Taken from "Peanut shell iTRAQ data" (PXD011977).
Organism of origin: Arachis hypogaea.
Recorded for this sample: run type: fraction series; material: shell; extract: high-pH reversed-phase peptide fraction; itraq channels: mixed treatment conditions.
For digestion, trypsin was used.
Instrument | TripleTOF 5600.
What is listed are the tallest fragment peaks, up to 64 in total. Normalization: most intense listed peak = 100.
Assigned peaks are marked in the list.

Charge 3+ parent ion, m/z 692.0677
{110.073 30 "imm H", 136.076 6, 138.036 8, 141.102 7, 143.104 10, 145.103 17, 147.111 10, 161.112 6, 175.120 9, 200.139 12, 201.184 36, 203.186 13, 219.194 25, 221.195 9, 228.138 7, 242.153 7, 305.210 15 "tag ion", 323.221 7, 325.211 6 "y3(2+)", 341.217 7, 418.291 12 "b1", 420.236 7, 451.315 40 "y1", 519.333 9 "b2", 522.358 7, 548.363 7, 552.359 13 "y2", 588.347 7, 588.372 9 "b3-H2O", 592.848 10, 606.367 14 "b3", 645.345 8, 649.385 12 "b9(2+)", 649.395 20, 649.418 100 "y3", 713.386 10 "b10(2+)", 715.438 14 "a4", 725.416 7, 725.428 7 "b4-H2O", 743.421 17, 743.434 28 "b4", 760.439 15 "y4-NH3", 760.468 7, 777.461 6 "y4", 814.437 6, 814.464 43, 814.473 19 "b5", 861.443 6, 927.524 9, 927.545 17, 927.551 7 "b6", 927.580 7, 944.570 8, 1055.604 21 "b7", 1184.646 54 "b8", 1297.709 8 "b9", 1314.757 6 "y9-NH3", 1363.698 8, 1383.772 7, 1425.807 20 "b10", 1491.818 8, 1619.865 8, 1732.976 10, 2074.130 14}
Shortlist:
1. (itraq8)-ITSHALQELQPTK(itraq8) (confident)
Modified residues: an iTRAQ 8-plex tag on the N-terminus and an iTRAQ 8-plex tag on K13
Monoisotopic mass: 2073.2044 Da
Share of listed intensity explained: 52%
Backbone bonds with an ion: 12 of 12
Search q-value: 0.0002
Protein match: ERBB-3 BINDING PROTEIN 1 (Ahy_A02g006661, A0A445AKL9)
Organism: Arachis hypogaea
Observed mass: 2073.181 Da